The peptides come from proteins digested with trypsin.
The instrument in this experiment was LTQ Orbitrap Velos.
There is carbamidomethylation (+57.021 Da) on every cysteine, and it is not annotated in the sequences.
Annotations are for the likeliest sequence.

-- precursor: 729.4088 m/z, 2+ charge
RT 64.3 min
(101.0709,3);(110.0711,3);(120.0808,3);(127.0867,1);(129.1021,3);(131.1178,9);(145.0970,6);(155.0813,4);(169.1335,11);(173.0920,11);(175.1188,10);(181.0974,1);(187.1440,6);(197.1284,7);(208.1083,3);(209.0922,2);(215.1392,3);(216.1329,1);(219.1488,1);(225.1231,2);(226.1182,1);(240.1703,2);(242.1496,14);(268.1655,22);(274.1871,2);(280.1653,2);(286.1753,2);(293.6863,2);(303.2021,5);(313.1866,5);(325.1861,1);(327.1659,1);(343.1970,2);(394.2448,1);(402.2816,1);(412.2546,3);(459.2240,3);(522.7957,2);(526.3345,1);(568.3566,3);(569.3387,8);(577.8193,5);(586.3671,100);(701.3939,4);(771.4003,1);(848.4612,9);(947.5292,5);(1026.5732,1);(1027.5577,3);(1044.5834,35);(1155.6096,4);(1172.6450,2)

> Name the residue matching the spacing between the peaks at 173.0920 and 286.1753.
The gap amounts to 113.0833; the matching residue is leucine or isoleucine (L/I) at residue mass 113.0841.

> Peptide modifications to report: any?
No modification to report.

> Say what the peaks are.
y_5 586.3671
y_9 1044.5834
b_3-18 268.1655
internal IQ 242.1496
b_2 173.0920
internal PV-28 169.1335
y_1 175.1188
y_7 848.4612
y_5-17 569.3387
internal PV 197.1284
a_2 145.0970
internal TI-28 187.1440
y_10-18^2 577.8193
internal PSK 313.1866
y_8 947.5292
y_6 701.3939
y_10-17 1155.6096
b_2-18 155.0813
internal PVFD 459.2240
internal TI 215.1392
y_9-17 1027.5577
Imm-Q 101.0709
y_5-18 568.3566
Imm-F 120.0808
internal PSKV 412.2546
y_9^2 522.7957
y_10 1172.6450
internal TIQ 343.1970
y_2 274.1871
b_3 286.1753
internal SK 216.1329
y_3 402.2816
y_9-18 1026.5732
internal QP 226.1182
internal QPV 325.1861

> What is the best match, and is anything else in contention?
ATIQPVFDPSKVR, 99%